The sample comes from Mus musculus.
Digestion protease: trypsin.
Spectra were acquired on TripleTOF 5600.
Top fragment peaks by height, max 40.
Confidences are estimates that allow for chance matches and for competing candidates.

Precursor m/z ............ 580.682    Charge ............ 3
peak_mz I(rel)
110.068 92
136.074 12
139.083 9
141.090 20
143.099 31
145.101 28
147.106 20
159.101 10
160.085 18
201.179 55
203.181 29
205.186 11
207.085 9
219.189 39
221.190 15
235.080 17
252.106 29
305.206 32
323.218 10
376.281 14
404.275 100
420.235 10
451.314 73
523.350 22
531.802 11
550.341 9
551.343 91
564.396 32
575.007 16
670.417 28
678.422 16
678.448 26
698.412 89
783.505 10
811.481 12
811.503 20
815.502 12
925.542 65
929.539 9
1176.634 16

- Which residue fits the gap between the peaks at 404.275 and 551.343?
  Here the gap is 147.068, a match for phenylalanine (F) with its residue mass of 147.068.

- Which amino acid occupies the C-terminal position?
  Lysine [K].

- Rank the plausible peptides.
  1) [iTRAQ8plex]-VFFINHNIK[iTRAQ8plex] [99%]

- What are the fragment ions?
  imm. H (110.068), int. NH (252.106), a1 (376.281), b1 (404.275), y1 (451.314), a2 (523.350), b6²⁺ (531.802), b2 (551.343), y2 (564.396), p-NH3³⁺ (575.007), a3 (670.417), y3 (678.448), b3 (698.412), a4 (783.505), b4 (811.503), y4 (815.502), b5 (925.542), y5 (929.539), b7 (1176.634)

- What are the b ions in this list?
  b1, b2, b3, b4, b5, b6 and b7.

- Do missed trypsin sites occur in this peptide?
  No site was missed.

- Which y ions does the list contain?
  y1, y2, y3, y4 and y5.